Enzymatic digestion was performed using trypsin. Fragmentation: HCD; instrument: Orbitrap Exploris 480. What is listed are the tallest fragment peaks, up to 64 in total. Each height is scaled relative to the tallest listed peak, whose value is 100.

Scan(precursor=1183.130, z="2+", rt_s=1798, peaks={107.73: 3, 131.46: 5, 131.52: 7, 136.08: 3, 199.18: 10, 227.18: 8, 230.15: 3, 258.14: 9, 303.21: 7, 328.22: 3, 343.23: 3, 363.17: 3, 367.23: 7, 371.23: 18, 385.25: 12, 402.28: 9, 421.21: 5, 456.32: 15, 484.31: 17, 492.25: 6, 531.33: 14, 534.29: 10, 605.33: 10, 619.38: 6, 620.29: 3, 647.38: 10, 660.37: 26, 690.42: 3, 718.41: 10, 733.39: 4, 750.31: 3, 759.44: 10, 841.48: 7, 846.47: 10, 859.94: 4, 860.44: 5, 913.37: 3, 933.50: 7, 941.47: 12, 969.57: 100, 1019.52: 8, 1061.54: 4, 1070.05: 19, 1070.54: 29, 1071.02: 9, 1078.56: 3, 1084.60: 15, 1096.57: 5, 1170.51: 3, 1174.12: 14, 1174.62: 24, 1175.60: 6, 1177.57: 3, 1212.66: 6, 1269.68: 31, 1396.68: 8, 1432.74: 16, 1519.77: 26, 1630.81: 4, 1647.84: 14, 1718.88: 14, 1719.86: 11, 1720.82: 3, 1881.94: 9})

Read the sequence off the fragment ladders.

Precursor (2+) at m/z 1183.130: neutral mass 2364.245 Da.

Series: y; read from: C-terminus; start: water plus a proton (19.018):
y2 303.21: +284.19 = possibly K + R (order not shown)
y3 402.28: +99.07 = V
y4 531.33: +129.05 = E
y5 660.37: +129.04 = E
y6 759.44: +99.07 = V
y8 969.57: +210.13 = possibly L/I + P (order not shown)
y9 1084.60: +115.03 = D
y10 1212.66: +128.06 = Q
y11 1269.68: +57.02 = G
y12 1432.74: +163.06 = Y
y13 1519.77: +87.03 = S
y14 1647.84: +128.07 = Q
y15 1718.88: +71.04 = A
y16 1881.94: +163.06 = Y
MH+ - last y ion: 483.31 = a stretch that the mass alone does not identify

b ladder, starting at 1.007 for a proton, read from the N-terminus:
b2 227.18: +226.17 = perhaps L/I + L/I
b3 328.22: +101.04 = T
b4 385.25: +57.03 = G
b5 484.31: +99.06 = V
b6 647.38: +163.07 = Y
b7 718.41: +71.03 = A
b8 846.47: +128.06 = Q
b9 933.50: +87.03 = S
b10 1096.57: +163.07 = Y
b 1396.68: +300.11 = possibly H + Y, or N + W (order not shown)

Reading, N- to C-terminus: [gap 226.17]TGVYAQSYGQD[gap 210.13]VEEV[gap 284.19] (unresolved stretches are given as masses).

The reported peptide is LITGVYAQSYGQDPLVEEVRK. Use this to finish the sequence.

LI weighs 226.168, for the gap of 226.17.
PL weighs 210.137, for the gap of 210.13.
RK weighs 284.196, for the gap of 284.19.
Peptide mass: 2364.233 Da (calculated).

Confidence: secure
Labelled peaks:
303.21 y2
402.28 y3
531.33 y4
660.37 y5
759.44 y6
969.57 y8
1084.60 y9
1212.66 y10
1269.68 y11
1432.74 y12
1519.77 y13
1647.84 y14
1718.88 y15
859.94 y15²⁺
1881.94 y16
941.47 y16²⁺
1019.52 y18²⁺
1070.05 y19²⁺
227.18 b2
328.22 b3
385.25 b4
484.31 b5
647.38 b6
718.41 b7
846.47 b8
933.50 b9
1096.57 b10
1396.68 b13
1630.81 y14-NH3
367.23 b4-H2O
1078.56 b10-H2O
199.18 a2
456.32 a5
619.38 a6
690.42 a7
1174.12 p-H2O²⁺
1174.62 p-NH3²⁺
258.14 internal-TGV
363.17 internal-YAQ
371.23 internal-ITGV
421.21 internal-TGVY
136.08 Imm-Y
860.44 y15²⁺ isotope